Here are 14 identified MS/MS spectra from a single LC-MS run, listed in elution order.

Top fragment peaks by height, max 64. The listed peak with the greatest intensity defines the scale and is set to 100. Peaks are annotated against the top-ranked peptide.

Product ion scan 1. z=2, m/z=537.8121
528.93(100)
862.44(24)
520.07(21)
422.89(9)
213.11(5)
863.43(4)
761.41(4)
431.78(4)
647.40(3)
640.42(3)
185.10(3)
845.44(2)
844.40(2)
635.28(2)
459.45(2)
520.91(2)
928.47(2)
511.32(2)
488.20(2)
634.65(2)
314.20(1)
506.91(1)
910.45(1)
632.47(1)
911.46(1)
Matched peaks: 459.45 [y4] | 647.40 [y6] | 761.41 [y7] | 862.44 [y8] | 431.78 [y8++] | 213.11 [b2] | 314.20 [b3] | 928.47 [b9] | 844.40 [y8-H2O] | 845.44 [y8-NH3] | 422.89 [y8-H2O++] | 511.32 [b5-H2O] | 910.45 [b9-H2O] | 185.10 [a2] | 528.93 [parent-H2O++] | 863.43 [y8 iso1]
First choice: VLTNTSAQIK [near certain, 99%]
Mass error: +1.5 ppm; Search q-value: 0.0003

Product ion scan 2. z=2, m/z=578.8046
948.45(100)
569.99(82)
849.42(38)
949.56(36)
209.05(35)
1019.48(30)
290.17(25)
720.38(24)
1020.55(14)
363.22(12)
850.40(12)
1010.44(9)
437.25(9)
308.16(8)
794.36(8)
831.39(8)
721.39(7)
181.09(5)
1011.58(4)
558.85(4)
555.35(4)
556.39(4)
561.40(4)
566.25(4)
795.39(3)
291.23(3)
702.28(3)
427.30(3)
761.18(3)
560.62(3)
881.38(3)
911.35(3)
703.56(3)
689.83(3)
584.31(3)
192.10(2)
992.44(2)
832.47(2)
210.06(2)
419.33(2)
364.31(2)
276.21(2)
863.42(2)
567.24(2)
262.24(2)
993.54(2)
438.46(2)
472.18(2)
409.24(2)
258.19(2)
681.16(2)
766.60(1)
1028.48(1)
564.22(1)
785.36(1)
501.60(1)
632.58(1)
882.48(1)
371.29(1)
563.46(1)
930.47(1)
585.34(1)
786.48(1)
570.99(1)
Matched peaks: 363.22 [y3] | 720.38 [y6] | 849.42 [y7] | 948.45 [y8] | 1019.48 [y9] | 209.05 [b2] | 308.16 [b3] | 437.25 [b4] | 584.31 [b5] | 794.36 [b7] | 881.38 [b8] | 1010.44 [b9] | 555.35 [y5-H2O] | 702.28 [y6-H2O] | 831.39 [y7-H2O] | 290.17 [b3-H2O] | 566.25 [b5-H2O] | 992.44 [b9-H2O] | 181.09 [a2] | 569.99 [parent-H2O++] | 364.31 [y3 iso1] | 567.24 [b5-H2O iso1] | 585.34 [b5 iso1] | 721.39 [y6 iso1] | 795.39 [b7 iso1] | 850.40 [y7 iso1] | 882.48 [b8 iso1] | 949.56 [y8 iso1] | 993.54 [b9-H2O iso1] | 1011.58 [b9 iso1] | 1020.55 [y9 iso1]
First choice: HAVEFPISEK [near certain, 99%]
Mass error: +1.9 ppm; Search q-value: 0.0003

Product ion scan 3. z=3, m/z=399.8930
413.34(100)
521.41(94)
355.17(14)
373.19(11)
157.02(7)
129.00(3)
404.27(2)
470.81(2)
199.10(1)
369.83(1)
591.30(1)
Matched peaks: 591.30 [y5] | 413.34 [y7++] | 470.81 [y8++] | 521.41 [y9++] | 157.02 [b2] | 373.19 [b4] | 404.27 [y7-H2O++] | 355.17 [b4-H2O]
First choice: GVTDPHFVVVK [very likely, 90%]
Mass error: +1.5 ppm; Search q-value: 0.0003

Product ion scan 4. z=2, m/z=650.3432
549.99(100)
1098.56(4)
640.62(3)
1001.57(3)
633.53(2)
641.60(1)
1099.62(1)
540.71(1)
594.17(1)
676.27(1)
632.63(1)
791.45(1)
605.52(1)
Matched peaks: 1001.57 [y9] | 1098.56 [y10] | 549.99 [y10++] | 1099.62 [y10 iso1]
First choice: SNPPISDEVLTK [very likely, 90%]
Mass error: +0.0 ppm; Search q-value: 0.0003

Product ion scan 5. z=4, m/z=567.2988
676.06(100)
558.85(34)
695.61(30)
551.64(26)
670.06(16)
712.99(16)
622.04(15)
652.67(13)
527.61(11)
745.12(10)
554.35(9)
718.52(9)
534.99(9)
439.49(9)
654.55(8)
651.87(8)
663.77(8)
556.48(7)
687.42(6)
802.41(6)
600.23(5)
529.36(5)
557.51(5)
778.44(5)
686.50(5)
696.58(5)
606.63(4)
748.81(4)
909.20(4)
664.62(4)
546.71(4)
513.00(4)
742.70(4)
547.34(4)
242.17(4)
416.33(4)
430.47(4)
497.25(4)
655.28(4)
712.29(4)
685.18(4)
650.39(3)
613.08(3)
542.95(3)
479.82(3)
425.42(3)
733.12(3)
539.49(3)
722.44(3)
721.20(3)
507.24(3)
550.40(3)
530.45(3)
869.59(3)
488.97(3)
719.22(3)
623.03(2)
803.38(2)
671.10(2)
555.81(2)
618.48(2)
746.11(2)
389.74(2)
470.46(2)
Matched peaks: 416.33 [y3] | 529.36 [y4] | 687.42 [y6] | 802.41 [y7] | 622.04 [y11++] | 695.61 [y12++] | 745.12 [y13++] | 676.06 [y18+++] | 718.52 [y19+++] | 242.17 [b2] | 650.39 [b6] | 778.44 [b7] | 439.49 [b8++] | 527.61 [b14+++] | 803.38 [y7 iso1]
First choice: LQAHAEKVFGM[Oxidation]VHDSAIQLR [near certain, 98%]
Mass error: -1.2 ppm; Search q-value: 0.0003

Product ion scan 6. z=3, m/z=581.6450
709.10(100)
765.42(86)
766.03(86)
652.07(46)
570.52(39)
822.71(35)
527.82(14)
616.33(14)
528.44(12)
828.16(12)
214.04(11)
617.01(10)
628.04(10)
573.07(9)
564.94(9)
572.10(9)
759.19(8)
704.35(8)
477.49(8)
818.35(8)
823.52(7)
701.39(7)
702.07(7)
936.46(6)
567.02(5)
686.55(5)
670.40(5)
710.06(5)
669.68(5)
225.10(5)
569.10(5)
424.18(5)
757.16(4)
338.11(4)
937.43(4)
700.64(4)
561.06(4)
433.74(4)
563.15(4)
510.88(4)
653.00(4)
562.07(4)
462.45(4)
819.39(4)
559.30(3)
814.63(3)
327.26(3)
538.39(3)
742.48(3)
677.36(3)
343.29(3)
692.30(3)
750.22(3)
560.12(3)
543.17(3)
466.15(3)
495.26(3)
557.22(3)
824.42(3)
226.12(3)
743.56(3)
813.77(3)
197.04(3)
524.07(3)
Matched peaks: 704.35 [y6] | 559.30 [y9++] | 616.33 [y10++] | 652.07 [y11++] | 709.10 [y12++] | 765.42 [y13++] | 822.71 [y14++] | 214.04 [b2] | 327.26 [b3] | 677.36 [b12++] | 197.04 [b2-NH3] | 424.18 [b4-NH3]
First choice: VNINANWVQSVKNEK [near certain, 99%]
Mass error: +1.2 ppm; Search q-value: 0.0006

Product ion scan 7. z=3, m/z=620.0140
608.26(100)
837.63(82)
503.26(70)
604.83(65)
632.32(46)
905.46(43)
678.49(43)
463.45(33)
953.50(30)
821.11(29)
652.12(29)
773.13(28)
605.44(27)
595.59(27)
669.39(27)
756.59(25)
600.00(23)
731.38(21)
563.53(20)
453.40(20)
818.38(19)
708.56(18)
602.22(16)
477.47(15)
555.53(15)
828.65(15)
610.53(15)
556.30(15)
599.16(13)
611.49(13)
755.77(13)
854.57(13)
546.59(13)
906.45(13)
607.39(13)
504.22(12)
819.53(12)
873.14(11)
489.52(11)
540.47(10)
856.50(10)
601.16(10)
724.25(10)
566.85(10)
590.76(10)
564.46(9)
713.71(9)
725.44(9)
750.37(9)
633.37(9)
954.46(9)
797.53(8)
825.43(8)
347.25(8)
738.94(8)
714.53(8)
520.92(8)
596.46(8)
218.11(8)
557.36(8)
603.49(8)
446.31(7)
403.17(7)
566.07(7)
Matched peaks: 218.11 [y2] | 347.25 [y3] | 446.31 [y4] | 503.26 [y5] | 632.32 [y6] | 731.38 [y7] | 818.38 [y8] | 905.46 [y9] | 453.40 [y9++] | 595.59 [y12++] | 652.12 [y13++] | 708.56 [y14++] | 773.13 [y15++] | 837.63 [y16++] | 873.14 [y17++] | 669.39 [b6] | 797.53 [b7] | 854.57 [b8] | 953.50 [b9] | 477.47 [b9++] | 520.92 [b10++] | 678.49 [b13++] | 756.59 [b15++] | 821.11 [b16++] | 856.50 [b17++] | 604.83 [b12-H2O++] | 504.22 [y5 iso1] | 633.37 [y6 iso1] | 819.53 [y8 iso1] | 906.45 [y9 iso1] | 954.46 [b9 iso1]
First choice: LAEEIIKGVSSVEGVEAK [near certain, 99%]
Mass error: +5.7 ppm; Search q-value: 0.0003

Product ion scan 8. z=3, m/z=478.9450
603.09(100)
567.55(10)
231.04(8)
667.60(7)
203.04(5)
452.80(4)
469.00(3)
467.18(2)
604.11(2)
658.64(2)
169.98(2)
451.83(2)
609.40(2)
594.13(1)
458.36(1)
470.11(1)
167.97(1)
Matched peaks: 567.55 [y10++] | 603.09 [y11++] | 667.60 [y12++] | 231.04 [b2] | 203.04 [a2]
First choice: TEAGVLFTEVLKK [very likely, 90%]
Mass error: +0.1 ppm; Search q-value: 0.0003

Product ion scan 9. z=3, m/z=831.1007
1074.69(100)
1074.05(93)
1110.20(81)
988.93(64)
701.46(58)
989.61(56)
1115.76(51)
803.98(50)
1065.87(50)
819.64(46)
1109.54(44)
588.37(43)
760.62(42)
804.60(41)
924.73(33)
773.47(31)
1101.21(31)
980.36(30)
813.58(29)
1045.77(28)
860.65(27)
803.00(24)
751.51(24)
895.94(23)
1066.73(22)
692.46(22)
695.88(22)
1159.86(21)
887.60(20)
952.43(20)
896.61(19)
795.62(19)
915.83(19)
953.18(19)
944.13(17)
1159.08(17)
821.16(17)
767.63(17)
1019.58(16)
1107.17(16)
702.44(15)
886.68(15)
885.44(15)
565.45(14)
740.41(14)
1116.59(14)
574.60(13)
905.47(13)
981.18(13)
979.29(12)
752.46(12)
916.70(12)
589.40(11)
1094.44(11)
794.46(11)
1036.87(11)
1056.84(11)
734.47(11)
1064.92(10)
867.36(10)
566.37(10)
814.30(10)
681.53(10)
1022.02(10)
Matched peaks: 588.37 [y5] | 701.46 [y6] | 905.47 [y8] | 1019.58 [y9] | 695.88 [y12++] | 760.62 [y13++] | 803.98 [y14++] | 860.65 [y15++] | 924.73 [y16++] | 988.93 [y17++] | 1045.77 [y18++] | 1074.05 [y19++] | 1109.54 [y20++] | 773.47 [y21+++] | 885.44 [b9] | 895.94 [b17++] | 952.43 [b18++] | 1115.76 [b21++] | 1159.08 [y21++ or b22++] | 589.40 [y5 iso1] | 702.44 [y6 iso1]
First choice: SSVAGLEQISENEKNGFINLVSR [near certain, 99%]
Mass error: +3.5 ppm; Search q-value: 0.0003

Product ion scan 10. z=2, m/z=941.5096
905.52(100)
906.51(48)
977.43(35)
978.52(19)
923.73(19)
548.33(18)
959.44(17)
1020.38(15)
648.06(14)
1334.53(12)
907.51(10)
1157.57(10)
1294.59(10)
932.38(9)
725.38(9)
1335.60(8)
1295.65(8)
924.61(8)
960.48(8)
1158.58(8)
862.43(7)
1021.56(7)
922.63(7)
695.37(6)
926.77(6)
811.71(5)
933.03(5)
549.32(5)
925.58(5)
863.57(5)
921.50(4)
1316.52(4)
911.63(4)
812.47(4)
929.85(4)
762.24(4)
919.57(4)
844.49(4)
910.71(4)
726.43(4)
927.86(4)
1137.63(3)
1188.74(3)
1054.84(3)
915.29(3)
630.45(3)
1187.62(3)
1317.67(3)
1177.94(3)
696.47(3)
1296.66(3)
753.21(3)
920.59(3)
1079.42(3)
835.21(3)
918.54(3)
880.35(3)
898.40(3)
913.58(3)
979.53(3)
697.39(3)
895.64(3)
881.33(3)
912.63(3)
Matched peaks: 548.33 [y4] | 695.37 [y5] | 905.52 [y7] | 1020.38 [y8] | 1157.57 [y9] | 1294.59 [y10] | 648.06 [y10++] | 725.38 [b6] | 862.43 [b7] | 977.43 [b8] | 1187.62 [b10] | 1334.53 [b11] | 844.49 [b7-H2O] | 959.44 [b8-H2O] | 932.38 [parent-H2O++] | 549.32 [y4 iso1] | 696.47 [y5 iso1] | 726.43 [b6 iso1] | 863.57 [b7 iso1] | 906.51 [y7 iso1] | 960.48 [b8-H2O iso1] | 978.52 [b8 iso1] | 1021.56 [y8 iso1] | 1158.58 [y9 iso1] | 1295.65 [y10 iso1] | 1335.60 [b11 iso1]
First choice: LFVLDHHDPLFPYLR [near certain, 99%]
Mass error: +5.8 ppm; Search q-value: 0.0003

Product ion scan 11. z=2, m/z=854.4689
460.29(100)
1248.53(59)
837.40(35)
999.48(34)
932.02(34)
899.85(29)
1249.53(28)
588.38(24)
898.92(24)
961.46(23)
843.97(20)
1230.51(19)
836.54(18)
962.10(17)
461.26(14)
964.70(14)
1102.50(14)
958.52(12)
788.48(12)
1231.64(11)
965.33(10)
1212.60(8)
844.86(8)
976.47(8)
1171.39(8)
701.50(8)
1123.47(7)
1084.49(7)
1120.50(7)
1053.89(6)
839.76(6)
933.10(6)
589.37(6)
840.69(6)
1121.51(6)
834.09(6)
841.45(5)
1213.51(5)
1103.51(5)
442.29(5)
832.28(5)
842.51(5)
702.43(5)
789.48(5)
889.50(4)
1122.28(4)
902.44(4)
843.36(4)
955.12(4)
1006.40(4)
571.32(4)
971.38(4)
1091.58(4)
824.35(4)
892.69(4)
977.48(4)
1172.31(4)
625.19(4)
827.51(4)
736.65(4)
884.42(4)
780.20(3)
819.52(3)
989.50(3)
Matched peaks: 460.29 [y4] | 588.38 [y5] | 701.50 [y6] | 788.48 [y7] | 889.50 [y8] | 976.47 [y9] | 819.52 [b8] | 1248.53 [b12] | 442.29 [y4-H2O] | 571.32 [y5-NH3] | 958.52 [y9-H2O] | 902.44 [b9-H2O] | 989.50 [b10-H2O] | 461.26 [y4 iso1] | 589.37 [y5 iso1] | 789.48 [y7 iso1] | 977.48 [y9 iso1] | 1249.53 [b12 iso1]
First choice: ISIASLFSTSLQPSTR [very likely, 90%]
Mass error: +1.7 ppm; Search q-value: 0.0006

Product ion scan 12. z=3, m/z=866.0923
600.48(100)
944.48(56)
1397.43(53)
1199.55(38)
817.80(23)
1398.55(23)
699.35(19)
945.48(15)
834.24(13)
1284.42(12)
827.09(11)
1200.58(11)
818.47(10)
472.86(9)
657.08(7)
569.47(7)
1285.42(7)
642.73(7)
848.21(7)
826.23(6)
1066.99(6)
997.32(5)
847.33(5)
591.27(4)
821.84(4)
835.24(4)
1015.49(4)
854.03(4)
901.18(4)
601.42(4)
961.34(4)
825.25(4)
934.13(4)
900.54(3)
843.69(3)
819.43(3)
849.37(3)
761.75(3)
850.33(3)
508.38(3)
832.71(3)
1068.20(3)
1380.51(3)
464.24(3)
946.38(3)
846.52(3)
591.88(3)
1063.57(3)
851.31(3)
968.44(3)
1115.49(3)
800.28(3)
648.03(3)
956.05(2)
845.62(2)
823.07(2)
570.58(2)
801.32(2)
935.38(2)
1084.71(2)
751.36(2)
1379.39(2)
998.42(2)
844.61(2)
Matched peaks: 847.33 [y7] | 944.48 [y8] | 472.86 [y8++] | 1015.49 [y9] | 1199.55 [y11] | 600.48 [y11++] | 800.28 [y15++] | 1066.99 [y19++] | 464.24 [b3] | 834.24 [b6] | 997.32 [b7] | 1284.42 [b10] | 1397.43 [b11] | 699.35 [b11++] | 827.09 [b14++] | 1380.51 [b11-NH3] | 817.80 [b14-H2O++] | 835.24 [b6 iso1] | 945.48 [y8 iso1] | 1200.58 [y11 iso1] | 1285.42 [b10 iso1] | 1398.55 [b11 iso1]
First choice: WYNPSWYSEAIPSAPYDPLALR [near certain, 99%]
Mass error: +4.5 ppm; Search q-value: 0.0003

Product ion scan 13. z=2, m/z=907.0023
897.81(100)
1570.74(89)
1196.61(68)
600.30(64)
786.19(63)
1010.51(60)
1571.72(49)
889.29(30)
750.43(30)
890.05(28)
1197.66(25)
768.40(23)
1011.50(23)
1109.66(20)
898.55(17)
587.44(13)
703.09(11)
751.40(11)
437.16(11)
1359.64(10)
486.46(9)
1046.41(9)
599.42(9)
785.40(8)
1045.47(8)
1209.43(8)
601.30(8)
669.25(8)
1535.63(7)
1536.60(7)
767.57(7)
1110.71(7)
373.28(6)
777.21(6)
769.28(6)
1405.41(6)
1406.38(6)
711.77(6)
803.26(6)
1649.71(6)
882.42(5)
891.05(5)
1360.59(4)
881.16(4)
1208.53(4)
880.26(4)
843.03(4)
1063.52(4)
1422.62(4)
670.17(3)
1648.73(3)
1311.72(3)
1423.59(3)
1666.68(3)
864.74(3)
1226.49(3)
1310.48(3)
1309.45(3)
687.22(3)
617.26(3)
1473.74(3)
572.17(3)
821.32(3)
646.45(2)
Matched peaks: 373.28 [y3] | 486.46 [y4] | 587.44 [y5] | 750.43 [y6] | 1010.51 [y8] | 1109.66 [y9] | 1196.61 [y10] | 1359.64 [y11] | 1473.74 [y12] | 1570.74 [y13] | 786.19 [y13++] | 843.03 [y14++] | 617.26 [b5] | 803.26 [b7] | 1063.52 [b9] | 1226.49 [b10] | 437.16 [b4-NH3] | 600.30 [b5-NH3] | 687.22 [b6-NH3] | 785.40 [b7-H2O] | 1045.47 [b9-H2O] | 1046.41 [b9-NH3] | 1208.53 [b10-H2O] | 1209.43 [b10-NH3] | 1309.45 [b11-H2O] | 1310.48 [b11-NH3] | 1422.62 [b12-H2O] | 1535.63 [b13-H2O] | 1648.73 [b14-H2O] | 1649.71 [b14-NH3] | 897.81 [parent-H2O++] | 601.30 [b5-NH3 iso1] | 751.40 [y6 iso1] | 1011.50 [y8 iso1] | 1110.71 [y9 iso1] | 1197.66 [y10 iso1] | 1360.59 [y11 iso1] | 1571.72 [y13 iso1]
First choice: QNPNYSVLFYTIILK [near certain, 99%]
Mass error: +4.3 ppm; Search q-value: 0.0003

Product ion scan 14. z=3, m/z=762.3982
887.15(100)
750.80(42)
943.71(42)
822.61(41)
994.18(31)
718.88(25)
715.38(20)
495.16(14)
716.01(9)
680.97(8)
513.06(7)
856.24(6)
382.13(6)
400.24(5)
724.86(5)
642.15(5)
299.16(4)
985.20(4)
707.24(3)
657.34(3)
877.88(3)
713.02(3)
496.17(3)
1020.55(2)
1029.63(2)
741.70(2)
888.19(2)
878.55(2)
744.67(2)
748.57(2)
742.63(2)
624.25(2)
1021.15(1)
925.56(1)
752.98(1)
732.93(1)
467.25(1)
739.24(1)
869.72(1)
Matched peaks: 715.38 [y12++] | 822.61 [y14++] | 887.15 [y15++] | 943.71 [y16++] | 994.18 [y17++] | 1029.63 [y18++] | 724.86 [y19+++] | 299.16 [b3] | 400.24 [b4] | 513.06 [b5] | 642.15 [b6] | 856.24 [b8] | 877.88 [y15-H2O++] | 1020.55 [y18-H2O++] | 718.88 [y19-H2O+++] | 382.13 [b4-H2O] | 495.16 [b5-H2O]
First choice: [Acetyl]-ANATLEDVPSVDLMTELLRR [very likely, 90%]
Mass error: -0.2 ppm; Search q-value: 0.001

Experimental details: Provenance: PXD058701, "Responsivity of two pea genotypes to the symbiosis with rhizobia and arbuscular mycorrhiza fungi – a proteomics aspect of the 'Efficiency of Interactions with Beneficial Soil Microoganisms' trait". Biological source: Lathyrus oleraceus. Sample details: strain: k-3358 (low responsive); material: root; treatment: non-inoculated control; time: 4 weeks growth; medium: non-sterile soil. The proteins had been digested by trypsin. Fragmentation by CID; spectra measured on LTQ Orbitrap. Expect fragment mass errors of up to 0.5 m/z.